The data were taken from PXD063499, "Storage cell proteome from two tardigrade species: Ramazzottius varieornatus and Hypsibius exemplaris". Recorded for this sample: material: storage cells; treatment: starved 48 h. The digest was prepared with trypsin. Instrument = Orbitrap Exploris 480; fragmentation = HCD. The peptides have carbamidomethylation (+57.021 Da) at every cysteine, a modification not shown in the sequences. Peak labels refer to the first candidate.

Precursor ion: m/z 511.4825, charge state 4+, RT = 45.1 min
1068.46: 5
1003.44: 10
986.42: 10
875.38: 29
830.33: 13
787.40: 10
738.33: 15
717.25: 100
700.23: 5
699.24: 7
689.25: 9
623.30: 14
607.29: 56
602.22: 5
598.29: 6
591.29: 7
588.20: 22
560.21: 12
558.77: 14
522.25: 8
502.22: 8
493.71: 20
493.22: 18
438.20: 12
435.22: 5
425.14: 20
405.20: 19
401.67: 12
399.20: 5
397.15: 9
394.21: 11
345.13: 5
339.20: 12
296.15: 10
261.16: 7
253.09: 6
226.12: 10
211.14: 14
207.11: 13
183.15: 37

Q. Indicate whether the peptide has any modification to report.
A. No.

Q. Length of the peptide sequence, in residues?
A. Residue count: 18.

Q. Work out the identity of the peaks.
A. internal IP-CO 183.15, internal IP 211.14, internal DH 253.09, y2 261.16, internal PIQ 339.20, a4 397.15, y11^3+ 405.20, b4 425.14, y4 435.22, y8^2+ 438.20, y9-H2O^2+ 493.22, y9-NH3^2+ 493.71, y9^2+ 502.22, y5 522.25, y10^2+ 558.77, a5 560.21, b5 588.20, internal PIQHD 591.29, y11-H2O^2+ 598.29, y11^2+ 607.29, y6 623.30, a6 689.25, b6-H2O 699.24, b6 717.25, y7 738.33, b7 830.33, y8 875.38, y9-NH3 986.42, y9 1003.44

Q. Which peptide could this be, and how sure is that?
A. DGDHYEIPIQHDTSSSNK
Chance of being right: 0.99

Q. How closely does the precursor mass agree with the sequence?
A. Against the calculated m/z of 511.4817, the error is +1.5 ppm.

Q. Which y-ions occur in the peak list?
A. y2, y4, y5, y6, y7, y8, y9, y10 and y11.